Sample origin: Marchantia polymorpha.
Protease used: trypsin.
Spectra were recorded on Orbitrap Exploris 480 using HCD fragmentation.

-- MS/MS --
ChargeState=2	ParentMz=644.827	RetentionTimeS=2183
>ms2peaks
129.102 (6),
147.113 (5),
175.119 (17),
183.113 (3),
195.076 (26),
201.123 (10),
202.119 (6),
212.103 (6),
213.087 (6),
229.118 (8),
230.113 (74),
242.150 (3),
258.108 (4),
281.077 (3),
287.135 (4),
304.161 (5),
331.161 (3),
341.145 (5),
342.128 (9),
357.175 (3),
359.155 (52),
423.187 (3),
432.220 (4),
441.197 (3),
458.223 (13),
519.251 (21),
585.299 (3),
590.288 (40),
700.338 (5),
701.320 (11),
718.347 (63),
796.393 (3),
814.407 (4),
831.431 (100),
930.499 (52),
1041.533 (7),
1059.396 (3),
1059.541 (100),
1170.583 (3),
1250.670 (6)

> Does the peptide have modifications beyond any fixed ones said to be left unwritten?
No.

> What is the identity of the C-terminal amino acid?
Arginine, symbol R.

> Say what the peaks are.
175.12 y1, 201.12 int(EV-CO), 202.12 a2, 212.10 b2-H2O, 213.09 b2-NH3, 229.12 int(EV), 230.11 b2, 242.15 int(LQ), 258.11 int(QE), 287.14 y2-NH3, 304.16 y2, 331.16 a3, 341.15 b3-H2O, 342.13 b3-NH3, 357.18 int(QEV), 359.16 b3, 432.22 y3, 441.20 b4-NH3, 458.22 b4, 519.25 y4, 585.30 y10-H2O++, 590.29 y5, 700.34 y6-H2O, 701.32 y6-NH3, 718.35 y6, 814.41 y7-NH3, 831.43 y7, 930.50 y8, 1041.53 y9-H2O, 1059.54 y9, 1170.58 y10-NH3

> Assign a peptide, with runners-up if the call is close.
TQEVLQASQER (0.99)

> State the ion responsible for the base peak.
The peak at m/z 1059.541 is y9: the last 9 residues (EVLQASQER), charge 1+.